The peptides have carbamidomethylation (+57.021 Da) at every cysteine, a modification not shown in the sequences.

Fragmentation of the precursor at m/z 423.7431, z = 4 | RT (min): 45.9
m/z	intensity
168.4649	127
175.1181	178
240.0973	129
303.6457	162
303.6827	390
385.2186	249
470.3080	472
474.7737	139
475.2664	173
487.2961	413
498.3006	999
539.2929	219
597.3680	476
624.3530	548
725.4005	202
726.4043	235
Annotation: 175.12 is y1, 487.30 is y4, 624.35 is y5, 725.40 is y6, 385.22 is b3, 498.30 is b4, 597.37 is b5, 726.40 is b6, 474.77 is y8-H2O++, 475.27 is y8-NH3++, 539.29 is y9-H2O++, 470.31 is a4
Top candidate: VRELVEQLTHNVVR
Conf.: firm
Runners-up: none close
Modifications: none
Elemental formula: C73H126N24O22
Precursor mass error: -2.7 ppm
Matched intensity: 84%
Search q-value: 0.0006
Precursor neutral mass: 1690.943 Da
Residues whose order the peaks leave open: V1-E3, Q7-L8, N11-V13

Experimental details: The sample was taken from Burkholderia sp. H5.7(2011). Sample details: strain: SRS-46; genome: SAMN08567954; material: cells; treatment: uranyl nitrate; dose: 1000 µM uranium; time: 1 day; medium: 4 M medium with 0.04% yeast extract. Enzyme used for proteolysis: trypsin. Measured on Q Exactive.